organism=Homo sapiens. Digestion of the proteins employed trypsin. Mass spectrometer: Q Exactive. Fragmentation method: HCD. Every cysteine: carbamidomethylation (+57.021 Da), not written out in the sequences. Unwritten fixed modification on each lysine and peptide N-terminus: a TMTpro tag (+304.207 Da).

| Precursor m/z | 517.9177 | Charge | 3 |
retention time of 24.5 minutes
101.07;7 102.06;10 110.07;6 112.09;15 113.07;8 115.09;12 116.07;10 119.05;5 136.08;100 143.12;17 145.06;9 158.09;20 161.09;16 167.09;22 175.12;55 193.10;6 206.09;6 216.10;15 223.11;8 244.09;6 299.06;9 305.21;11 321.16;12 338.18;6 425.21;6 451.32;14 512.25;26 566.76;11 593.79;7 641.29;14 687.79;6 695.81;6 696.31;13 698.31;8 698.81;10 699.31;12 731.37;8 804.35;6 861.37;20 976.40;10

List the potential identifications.
DRDGYESSYR
Match probability: 0.99

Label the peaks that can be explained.
* 102.06 = Imm-E
* 112.09 = Imm-R-NH3
* 136.08 = Imm-Y
* 158.09 = y1-NH3
* 175.12 = y1
* 305.21 = intact tag
* 321.16 = y2-NH3
* 338.18 = y2
* 425.21 = y3
* 512.25 = y4
* 566.76 = y9++
* 641.29 = y5
* 731.37 = b4-NH3
* 804.35 = y6
* 861.37 = y7
* 976.40 = y8